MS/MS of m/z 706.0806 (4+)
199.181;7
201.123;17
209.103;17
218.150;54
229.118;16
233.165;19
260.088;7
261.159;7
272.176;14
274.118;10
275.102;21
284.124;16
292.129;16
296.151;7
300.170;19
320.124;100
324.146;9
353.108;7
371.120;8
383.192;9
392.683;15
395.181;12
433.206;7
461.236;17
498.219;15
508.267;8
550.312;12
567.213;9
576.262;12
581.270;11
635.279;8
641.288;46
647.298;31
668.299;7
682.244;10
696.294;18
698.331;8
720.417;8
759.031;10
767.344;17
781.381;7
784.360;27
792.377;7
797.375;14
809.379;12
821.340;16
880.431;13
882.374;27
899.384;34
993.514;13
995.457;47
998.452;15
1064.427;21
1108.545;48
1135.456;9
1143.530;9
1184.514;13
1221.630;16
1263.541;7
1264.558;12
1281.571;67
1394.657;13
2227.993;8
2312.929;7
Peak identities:
ion	m/z
y2	218.150
y4	461.236
y5	576.262
y6	647.298
y7	784.360
y7^2	392.683
y8	899.384
y9	998.452
y11	1184.514
y12	1281.571
y12^2	641.288
y13	1394.657
b3	320.124
b4	433.206
y2-NH3	201.123
a3	292.129
int(AH)	209.103
int(LD)	229.118
int(FL-CO)	233.165
int(DGS)	260.088
int(FL)	261.159
int(WI-CO)	272.176
int(PGE)	284.124
int(HW-CO)	296.151
int(WI)	300.170
int(HW)	324.146
int(PGEV)	383.192
int(AHW)	395.181
int(PGEVD)	498.219
int(AHWI)	508.267
int(HWIL)	550.312
int(PGEVDH)	635.279
Proposed sequence: DGFLDGSEVAHWILPGEVDHADNEAK (99%)
Modified residues: none
Chemical formula: C124H181N33O43
Theoretical neutral mass: 2820.2991 Da
Explained intensity: 61%
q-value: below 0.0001
From protein: EF-hand domain-containing protein (rcn3, A0A8C4DRV7)
Species: Dicentrarchus labrax
Neutral mass: 2820.293 Da
Stretches of unproven order: D1-F3, D5-I13, G16-E17, N23-E24, A25-K26

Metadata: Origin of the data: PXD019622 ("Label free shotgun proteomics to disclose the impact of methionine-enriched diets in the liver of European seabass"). The sample under study is from Dicentrarchus labrax. Sample conditions: material: liver; time: 85 days of feeding. The proteins were cleaved with trypsin. The mass spectrometer was Q Exactive.